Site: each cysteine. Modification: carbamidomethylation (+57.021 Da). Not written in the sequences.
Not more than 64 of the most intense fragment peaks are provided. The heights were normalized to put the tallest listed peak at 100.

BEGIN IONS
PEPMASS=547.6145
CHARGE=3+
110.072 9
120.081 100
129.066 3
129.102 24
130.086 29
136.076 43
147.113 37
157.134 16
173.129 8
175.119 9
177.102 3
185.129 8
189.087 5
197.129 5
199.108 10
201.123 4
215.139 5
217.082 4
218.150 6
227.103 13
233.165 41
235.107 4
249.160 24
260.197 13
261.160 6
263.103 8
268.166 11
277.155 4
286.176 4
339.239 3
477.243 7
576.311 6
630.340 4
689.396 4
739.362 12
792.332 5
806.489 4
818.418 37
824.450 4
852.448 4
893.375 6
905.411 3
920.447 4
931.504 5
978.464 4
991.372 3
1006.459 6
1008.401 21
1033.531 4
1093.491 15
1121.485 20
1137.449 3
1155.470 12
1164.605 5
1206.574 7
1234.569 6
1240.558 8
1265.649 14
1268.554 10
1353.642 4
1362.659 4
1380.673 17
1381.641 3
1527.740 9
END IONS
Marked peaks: {"147.113": "y1+", "260.197": "y2+", "806.489": "y6+", "1164.605": "y9+", "1265.649": "y10+", "1380.673": "y11+", "1527.740": "y12+", "261.160": "b2+", "1268.554": "b10+", "1381.641": "b11+", "129.102": "y1-H2O+", "130.086": "y1-NH3+", "1033.531": "y8-NH3+", "1362.659": "y11-H2O+", "233.165": "a2+", "1240.558": "a10+", "1353.642": "a11+", "189.087": "internal DT-CO", "217.082": "internal DT", "235.107": "internal FD-CO", "263.103": "internal FD", "120.081": "imm(F)", "136.076": "imm(Y)"}
What it could be:
1) LFDTNEDRYNLIK - very strong
Modifications: none
Molecular formula: C73H113N19O24
Calculated monoisotopic mass: 1639.8206 Da
Precursor mass error: +0.7 ppm
Share of listed intensity explained: 54%
Bond coverage: 8 of 12
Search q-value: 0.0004

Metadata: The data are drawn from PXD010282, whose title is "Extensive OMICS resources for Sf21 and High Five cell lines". The study covers Spodoptera frugiperda and Trichoplusia ni. Conditions of this sample: strain: Sf21; material: cells; extract: tryptic peptides, high pH reversed-phase prefractionated; method: MaxQuant Andromeda peak list, HCD FTMS. Proteolysis was carried out with trypsin. Peaks come from MaxQuant's processed lists, in which most multiply charged fragments are given as 1+.